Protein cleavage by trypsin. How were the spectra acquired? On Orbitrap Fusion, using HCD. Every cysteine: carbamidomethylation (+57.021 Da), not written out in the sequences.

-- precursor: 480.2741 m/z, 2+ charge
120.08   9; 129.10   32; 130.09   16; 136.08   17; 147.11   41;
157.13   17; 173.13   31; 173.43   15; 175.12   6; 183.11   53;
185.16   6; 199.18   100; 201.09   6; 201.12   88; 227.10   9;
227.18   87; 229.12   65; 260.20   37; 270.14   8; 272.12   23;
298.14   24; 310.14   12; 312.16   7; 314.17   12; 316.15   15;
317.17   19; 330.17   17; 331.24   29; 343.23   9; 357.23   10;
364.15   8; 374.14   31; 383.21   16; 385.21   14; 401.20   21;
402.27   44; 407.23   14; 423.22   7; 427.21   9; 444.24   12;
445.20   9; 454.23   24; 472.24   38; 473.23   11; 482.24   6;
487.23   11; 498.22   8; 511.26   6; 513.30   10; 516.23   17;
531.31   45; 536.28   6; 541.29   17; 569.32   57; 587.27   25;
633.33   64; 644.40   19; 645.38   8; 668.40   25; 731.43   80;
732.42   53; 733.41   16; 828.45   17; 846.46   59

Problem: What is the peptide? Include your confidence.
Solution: LDSLEAAIK
Probability: 0.99
Lower-ranked matches: none in contention

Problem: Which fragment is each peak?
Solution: 201.12 -> a2, 731.43 -> y7, 229.12 -> b2, 846.46 -> y8, 531.31 -> y5, 402.27 -> y4, 147.11 -> y1, 260.20 -> y2, 129.10 -> y1-18, 331.24 -> y3, 298.14 -> b3-18, 272.12 -> int(EAA), 401.20 -> int(SLEA), 644.40 -> y6, 330.17 -> int(SLE), 828.45 -> y8-18, 130.09 -> y1-17, 316.15 -> b3, 385.21 -> int(LEAA), 314.17 -> int(LEA), 513.30 -> y5-18, 312.16 -> int(SLE-18)

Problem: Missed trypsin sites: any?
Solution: The peptide contains none.